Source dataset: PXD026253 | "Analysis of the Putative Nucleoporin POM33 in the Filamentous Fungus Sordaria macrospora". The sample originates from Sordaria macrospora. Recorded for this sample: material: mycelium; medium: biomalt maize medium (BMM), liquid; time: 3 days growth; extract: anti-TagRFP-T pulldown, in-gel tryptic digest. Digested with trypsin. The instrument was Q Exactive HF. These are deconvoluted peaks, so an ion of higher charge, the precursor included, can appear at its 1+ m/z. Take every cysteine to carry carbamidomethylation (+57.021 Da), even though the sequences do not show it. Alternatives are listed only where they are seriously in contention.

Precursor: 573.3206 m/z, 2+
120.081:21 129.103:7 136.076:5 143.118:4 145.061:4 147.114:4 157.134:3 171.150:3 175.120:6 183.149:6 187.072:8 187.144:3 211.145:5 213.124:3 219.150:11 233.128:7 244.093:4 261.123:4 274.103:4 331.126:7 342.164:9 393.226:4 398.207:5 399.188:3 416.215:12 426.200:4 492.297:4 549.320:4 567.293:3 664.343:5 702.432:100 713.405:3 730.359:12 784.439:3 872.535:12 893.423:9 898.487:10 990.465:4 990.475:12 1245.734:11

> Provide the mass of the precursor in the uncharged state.
1144.627 Da = 2 × (m/z − 1.00728).

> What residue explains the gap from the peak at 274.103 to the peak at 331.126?
The two peaks differ by 57.023; this matches glycine (G), residue mass 57.021.

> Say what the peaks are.
y_1 +R at 175.12 | y_3 +AF at 393.23 | y_4 +V at 492.30 | y_6 +PL at 702.43 | y_8 +GL at 872.54 | b_2 +SG at 145.06 | b_3 +E at 274.10 | b_4 +G at 331.13 | b_5-18 at 426.20 | int(LP-28) at 183.15 | int(GE) at 187.07 | int(LP) at 211.15 | int(GEG) at 244.09 | imm F at 120.08

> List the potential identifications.
  SGEGLPLVAFR: 99%

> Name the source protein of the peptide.
Glutamate decarboxylase (SMACR_12755, A0A8S8ZNC3), residues 394 to 404.

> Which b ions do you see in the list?
b2, b3 and b4.

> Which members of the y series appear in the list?
y1, y3, y4, y6 and y8.